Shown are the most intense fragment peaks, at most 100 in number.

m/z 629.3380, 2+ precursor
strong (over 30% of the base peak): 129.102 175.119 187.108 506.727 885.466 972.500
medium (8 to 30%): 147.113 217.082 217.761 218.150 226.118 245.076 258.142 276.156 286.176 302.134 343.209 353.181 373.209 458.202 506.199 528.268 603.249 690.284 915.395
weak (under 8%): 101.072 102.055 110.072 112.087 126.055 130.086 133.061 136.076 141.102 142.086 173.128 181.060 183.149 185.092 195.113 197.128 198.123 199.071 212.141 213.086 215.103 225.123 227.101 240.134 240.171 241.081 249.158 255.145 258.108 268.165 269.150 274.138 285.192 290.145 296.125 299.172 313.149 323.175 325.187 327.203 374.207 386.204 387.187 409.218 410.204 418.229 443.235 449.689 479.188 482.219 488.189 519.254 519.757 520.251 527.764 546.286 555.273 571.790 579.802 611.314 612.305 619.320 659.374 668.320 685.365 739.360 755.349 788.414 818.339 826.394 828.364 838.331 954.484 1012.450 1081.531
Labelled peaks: 147.113 y1 +K, 218.150 y2 +A, 418.229 y4 +AE, 546.286 y5 +Q, 659.374 y6 +L, 788.414 y7 +E, 885.466 y8 +P, 443.235 y8^2, 972.500 y9 +S, 579.802 y10^2 +K[Carboxymethyl], 286.176 b2 +VK[Carboxymethyl], 373.209 b3 +S, 129.102 y1-H2O, 130.086 y1-NH3, 954.484 y9-H2O, 268.165 b2-H2O, 269.150 b2-NH3, 668.320 internal PELQAE, 101.072 imm. Q, 102.055 imm. E
Match: VK[Carboxymethyl]SPELQAEAK
Certainty: 0.75
Alternative assignments: another sequence or form (prob. 0.25)

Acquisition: Organism(s): Homo sapiens. The sample: material: HDL from plasma; clinical group: hemodialysis, non-diabetic. Cleaved with trypsin. Instrument used: Q Exactive.